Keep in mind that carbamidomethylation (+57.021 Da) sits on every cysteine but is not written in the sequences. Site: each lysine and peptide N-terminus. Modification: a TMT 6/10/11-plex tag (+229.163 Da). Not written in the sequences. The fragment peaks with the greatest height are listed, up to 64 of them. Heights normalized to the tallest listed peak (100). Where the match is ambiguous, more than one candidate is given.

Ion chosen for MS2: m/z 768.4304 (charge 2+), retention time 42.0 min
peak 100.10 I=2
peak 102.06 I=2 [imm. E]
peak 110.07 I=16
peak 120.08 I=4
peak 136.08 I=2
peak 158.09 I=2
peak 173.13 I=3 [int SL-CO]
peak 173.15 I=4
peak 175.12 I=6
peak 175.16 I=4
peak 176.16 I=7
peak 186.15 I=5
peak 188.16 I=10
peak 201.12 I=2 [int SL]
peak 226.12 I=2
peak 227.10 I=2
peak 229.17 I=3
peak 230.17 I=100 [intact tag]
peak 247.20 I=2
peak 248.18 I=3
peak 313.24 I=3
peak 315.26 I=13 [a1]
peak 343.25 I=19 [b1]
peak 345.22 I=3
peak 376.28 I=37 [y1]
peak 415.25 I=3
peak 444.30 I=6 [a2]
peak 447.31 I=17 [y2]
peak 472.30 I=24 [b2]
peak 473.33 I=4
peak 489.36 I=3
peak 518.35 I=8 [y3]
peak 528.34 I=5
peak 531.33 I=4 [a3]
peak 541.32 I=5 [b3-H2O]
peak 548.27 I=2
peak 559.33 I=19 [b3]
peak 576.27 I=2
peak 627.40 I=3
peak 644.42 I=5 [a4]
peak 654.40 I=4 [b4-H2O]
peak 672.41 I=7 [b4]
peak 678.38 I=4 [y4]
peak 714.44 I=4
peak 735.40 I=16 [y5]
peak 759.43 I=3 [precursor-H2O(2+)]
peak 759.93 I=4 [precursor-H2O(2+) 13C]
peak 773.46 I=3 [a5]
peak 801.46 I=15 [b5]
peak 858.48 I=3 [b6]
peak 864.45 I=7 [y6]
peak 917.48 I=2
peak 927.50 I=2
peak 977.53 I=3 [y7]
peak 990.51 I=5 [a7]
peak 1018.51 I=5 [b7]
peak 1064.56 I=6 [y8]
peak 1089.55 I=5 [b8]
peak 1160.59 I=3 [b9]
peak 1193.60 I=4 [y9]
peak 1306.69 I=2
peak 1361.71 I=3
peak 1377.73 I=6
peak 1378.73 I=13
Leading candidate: LESLEGCAAK
Probability correct: 0.99
PTMs: only the fixed ones | Elemental formula: C60[13C]8H116N14[15N]2O21S | Bonds covered: 9 of 9 | Protein match: Serine/threonine-protein phosphatase 4 regulatory subunit 1 (Ppp4r1, Q8K2V1) | Residues: 379-388 | Protein's organism: Mus musculus | Neutral mass: 1534.846 Da | Residues whose order the peaks leave open: none

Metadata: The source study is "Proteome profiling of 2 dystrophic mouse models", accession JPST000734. Origin (species): Mus musculus. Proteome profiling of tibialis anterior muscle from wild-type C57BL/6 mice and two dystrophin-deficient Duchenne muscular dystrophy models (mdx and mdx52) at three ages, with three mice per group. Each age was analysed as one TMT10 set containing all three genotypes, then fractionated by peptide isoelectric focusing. Conditions of this sample: strain: C57BL/6 background; material: tibialis anterior muscle; health: mixed: healthy and Duchenne muscular dystrophy models; time: 16 weeks of age; multiplexed genotypes: wild type, mdx, mdx52 (3 mice each); fraction: IEF fraction 48. The proteins had been digested by trypsin. Precursors were fragmented using HCD; instrument: Q Exactive.